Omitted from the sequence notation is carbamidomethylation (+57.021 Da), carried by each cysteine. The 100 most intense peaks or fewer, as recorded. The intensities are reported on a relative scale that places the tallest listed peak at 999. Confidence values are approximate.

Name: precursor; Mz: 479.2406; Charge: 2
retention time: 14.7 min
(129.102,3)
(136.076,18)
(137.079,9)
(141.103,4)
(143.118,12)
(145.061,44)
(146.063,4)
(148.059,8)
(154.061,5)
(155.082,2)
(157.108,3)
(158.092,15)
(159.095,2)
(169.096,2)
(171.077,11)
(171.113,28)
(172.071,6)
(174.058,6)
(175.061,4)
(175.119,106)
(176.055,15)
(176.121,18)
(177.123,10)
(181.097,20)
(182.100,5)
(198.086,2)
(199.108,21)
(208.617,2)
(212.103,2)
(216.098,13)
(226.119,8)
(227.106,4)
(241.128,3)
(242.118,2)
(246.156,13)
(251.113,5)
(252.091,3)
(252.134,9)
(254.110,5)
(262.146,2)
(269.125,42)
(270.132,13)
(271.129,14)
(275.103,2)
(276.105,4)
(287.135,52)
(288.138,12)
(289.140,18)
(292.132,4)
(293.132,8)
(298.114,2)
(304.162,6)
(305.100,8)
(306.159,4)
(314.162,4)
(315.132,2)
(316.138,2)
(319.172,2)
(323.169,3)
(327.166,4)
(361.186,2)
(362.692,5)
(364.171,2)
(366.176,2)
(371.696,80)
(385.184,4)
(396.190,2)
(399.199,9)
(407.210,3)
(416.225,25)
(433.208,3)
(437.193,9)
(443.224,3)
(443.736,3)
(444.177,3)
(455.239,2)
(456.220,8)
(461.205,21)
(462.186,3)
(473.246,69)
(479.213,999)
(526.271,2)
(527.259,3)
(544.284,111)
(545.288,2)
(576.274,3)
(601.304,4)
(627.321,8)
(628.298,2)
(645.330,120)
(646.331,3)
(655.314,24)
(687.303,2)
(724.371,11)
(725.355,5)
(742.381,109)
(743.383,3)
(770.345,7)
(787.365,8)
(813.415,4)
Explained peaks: 175.119: y1 | 319.172: y3 | 416.225: y4 | 473.246: y5 | 544.284: y6 | 645.330: y7 | 323.169: y7^2 | 742.381: y8 | 371.696: y8^2 | 813.415: y9 | 407.210: y9^2 | 145.061: b2 | 216.098: b3 | 157.108: y1-18 | 158.092: y1-17 | 399.199: y4-17 | 455.239: y5-18 | 456.220: y5-17 | 526.271: y6-18 | 527.259: y6-17 | 627.321: y7-18 | 628.298: y7-17 | 314.162: y7-18^2 | 724.371: y8-18 | 725.355: y8-17 | 362.692: y8-18^2 | 198.086: b3-18 | 396.190: b5-18 | 141.103: int(AP-28) | 155.082: int(GP) | 169.096: int(AP) | 171.113: int(PT-28) | 181.097: int(PT-18) | 199.108: int(PT) | 212.103: int(GPG) | 226.119: int(GAP) | 327.166: int(GAPT) | 146.063: b2 isotope | 159.095: y1-17 isotope | 176.121: y1 isotope | 182.100: int(PT-18) isotope | 545.288: y6 isotope | 646.331: y7 isotope | 743.383: y8 isotope
Plausible peptides:
* SGAPTAGPGSR: 0.99
Modifications: none; Precursor mass error: -0.9 ppm; Matched intensity: 38%; Backbone bonds with an ion: 8 of 10; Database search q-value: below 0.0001; From protein: T-complex protein 1 subunit delta (Cct4, P80315); Position in protein: 9-19; Species: Mus musculus; Neutral mass: 956.467 Da; Residues the ladder does not order: S1-G2, G9-S10

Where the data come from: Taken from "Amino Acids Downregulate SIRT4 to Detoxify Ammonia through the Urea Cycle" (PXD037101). Taxon: Mus musculus. Conditions of this sample: material: liver; extract: carbamyl-lysine peptide immunoenrichment. The digesting enzyme was trypsin. The fragmentation method was HCD, and the measurements were made on Orbitrap Fusion Lumos.